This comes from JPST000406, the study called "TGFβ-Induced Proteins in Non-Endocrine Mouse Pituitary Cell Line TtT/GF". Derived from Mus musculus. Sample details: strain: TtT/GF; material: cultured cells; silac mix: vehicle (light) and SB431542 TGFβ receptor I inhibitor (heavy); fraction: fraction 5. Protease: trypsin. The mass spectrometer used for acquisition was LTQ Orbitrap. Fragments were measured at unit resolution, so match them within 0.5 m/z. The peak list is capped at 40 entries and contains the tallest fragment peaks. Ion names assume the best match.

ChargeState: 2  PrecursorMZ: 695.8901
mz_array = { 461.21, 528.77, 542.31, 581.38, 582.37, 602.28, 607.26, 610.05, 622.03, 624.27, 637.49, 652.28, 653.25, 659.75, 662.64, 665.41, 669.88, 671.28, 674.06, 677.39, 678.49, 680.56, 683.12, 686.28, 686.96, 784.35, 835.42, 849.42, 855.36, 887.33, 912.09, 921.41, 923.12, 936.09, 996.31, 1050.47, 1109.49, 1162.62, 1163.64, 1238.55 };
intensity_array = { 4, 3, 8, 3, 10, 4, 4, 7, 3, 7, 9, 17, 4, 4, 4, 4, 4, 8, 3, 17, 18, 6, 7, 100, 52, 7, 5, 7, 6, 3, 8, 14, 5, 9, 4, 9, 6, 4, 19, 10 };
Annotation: y7²⁺ = 461.21, y4 = 542.31, y9²⁺ = 582.37, b5 = 607.26, y10-H2O²⁺ = 637.49, y5 = 671.28, prec-H2O²⁺ = 686.96, y6 = 784.35, b7 = 849.42, y7 = 921.41, b8 = 996.31, y8 = 1050.47, b9 = 1109.49, y9 = 1163.64, b10 = 1238.55
Suggested sequence: VQLEHLEFLEK[+6.0201] (confidence 0.99)
Modifications: a heavy SILAC label on K11; Molecular formula: C58[13C]6H101N15O19; Precursor mass error: +4.1 ppm; Explained intensity: 40%; Backbone bonds with an ion: 9 of 10; Protein's organism: Mus musculus